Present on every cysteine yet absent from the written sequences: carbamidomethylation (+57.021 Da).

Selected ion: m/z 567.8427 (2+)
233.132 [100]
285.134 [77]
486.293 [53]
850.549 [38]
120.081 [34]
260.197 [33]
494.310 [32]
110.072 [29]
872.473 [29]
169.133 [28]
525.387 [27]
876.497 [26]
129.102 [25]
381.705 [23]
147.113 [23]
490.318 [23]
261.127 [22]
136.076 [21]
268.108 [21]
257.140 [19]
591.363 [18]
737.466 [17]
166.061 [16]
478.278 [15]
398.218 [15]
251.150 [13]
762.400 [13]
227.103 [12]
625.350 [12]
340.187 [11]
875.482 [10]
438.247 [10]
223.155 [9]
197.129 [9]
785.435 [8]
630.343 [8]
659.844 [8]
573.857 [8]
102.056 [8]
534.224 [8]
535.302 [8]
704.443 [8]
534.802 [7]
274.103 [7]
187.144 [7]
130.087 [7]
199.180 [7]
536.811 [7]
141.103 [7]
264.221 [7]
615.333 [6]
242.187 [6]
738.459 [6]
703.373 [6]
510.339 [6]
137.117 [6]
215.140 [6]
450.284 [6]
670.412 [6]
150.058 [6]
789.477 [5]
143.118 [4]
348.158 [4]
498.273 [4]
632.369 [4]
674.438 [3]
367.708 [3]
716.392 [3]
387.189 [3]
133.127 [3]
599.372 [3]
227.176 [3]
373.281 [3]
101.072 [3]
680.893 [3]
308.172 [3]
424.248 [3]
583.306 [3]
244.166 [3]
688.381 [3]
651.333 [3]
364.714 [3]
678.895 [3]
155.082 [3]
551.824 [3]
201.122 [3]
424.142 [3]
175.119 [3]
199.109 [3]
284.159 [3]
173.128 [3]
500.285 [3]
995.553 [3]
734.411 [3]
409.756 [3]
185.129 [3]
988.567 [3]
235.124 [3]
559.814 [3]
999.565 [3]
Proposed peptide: FHINIHILK
Estimated confidence: 99%
Alternative assignments: none found
PTMs: none
Formula: C55H87N15O11
Source protein: TNF receptor-associated factor 6 (TRAF6, Q9Y4K3)
Residues: 172-180
Observed mass: 1133.671 Da
Residues the ladder does not order: N4-I5
Assigned peaks: 110.072 -> Imm-H | 120.081 -> Imm-F | 129.102 -> y1-H2O | 130.087 -> y1-NH3 | 147.113 -> y1 | 242.187 -> y2-H2O | 257.140 -> a2 | 260.197 -> y2 | 285.134 -> b2 | 373.281 -> y3 | 381.705 -> b6^2 | 398.218 -> b3 | 438.247 -> b7^2 | 478.278 -> internal-HINI | 494.310 -> y8^2 | 510.339 -> y4 | 625.350 -> b5 | 734.411 -> a6 | 737.466 -> y6 | 762.400 -> b6 | 850.549 -> y7 | 875.482 -> b7 | 988.567 -> b8

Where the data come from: Organism: Homo sapiens. Recorded for this sample: strain: Jurkat; extract: K-GG peptide immunoprecipitation; method: SILAC triple labelling (light/medium/heavy), basic reversed-phase fractionation; fraction: basic reversed-phase fraction 5. Protease used: trypsin. Ions fragmented via HCD.